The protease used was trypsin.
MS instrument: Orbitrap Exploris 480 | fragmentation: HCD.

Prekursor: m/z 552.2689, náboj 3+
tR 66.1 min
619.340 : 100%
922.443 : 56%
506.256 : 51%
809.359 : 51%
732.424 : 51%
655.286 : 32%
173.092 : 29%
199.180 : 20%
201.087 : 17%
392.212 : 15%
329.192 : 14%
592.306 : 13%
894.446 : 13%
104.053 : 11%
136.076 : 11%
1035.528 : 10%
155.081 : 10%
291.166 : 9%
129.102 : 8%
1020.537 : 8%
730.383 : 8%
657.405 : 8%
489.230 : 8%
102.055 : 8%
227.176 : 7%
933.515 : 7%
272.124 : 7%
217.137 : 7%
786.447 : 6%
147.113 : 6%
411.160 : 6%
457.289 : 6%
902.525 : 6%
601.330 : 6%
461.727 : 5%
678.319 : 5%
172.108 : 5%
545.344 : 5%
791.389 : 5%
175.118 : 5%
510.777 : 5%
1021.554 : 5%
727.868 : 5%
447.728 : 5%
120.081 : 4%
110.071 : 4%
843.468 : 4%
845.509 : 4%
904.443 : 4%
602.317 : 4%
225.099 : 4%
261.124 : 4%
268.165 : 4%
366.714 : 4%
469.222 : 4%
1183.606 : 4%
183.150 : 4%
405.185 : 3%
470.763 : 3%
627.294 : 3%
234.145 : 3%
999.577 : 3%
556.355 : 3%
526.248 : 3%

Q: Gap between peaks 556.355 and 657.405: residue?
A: The gap amounts to 101.050; the matching residue is threonine (T) at residue mass 101.048.

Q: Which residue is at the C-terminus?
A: That is arginine (R).

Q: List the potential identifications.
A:
#1 AEDGVYSFETVKPGR: 90%

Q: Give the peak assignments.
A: Imm-E at 102.055 | Imm-F at 120.081 | Imm-Y at 136.076 | a2 at 173.092 | y1 at 175.118 | b2 at 201.087 | y3 at 329.192 | y4 at 457.289 | y9^2+ at 510.777 | y5 at 556.355 | y10^2+ at 592.306 | y6 at 657.405 | y13^2+ at 727.868 | y7 at 786.447 | y8 at 933.515 | y9 at 1020.537 | y10 at 1183.606
Likely interfering peptide: MLSHGEPGLIINTGSK [z=3] - y1 at 147.113 | y2 at 234.145 | y3 at 291.166 | y4 at 392.212 | b4 at 469.222 | y5 at 506.256 | y6 at 619.340 | b6 at 655.286 | y7 at 732.424 | b8 at 809.359 | y8 at 845.509 | y9 at 902.525 | b9 at 922.443 | y10 at 999.577 | b10 at 1035.528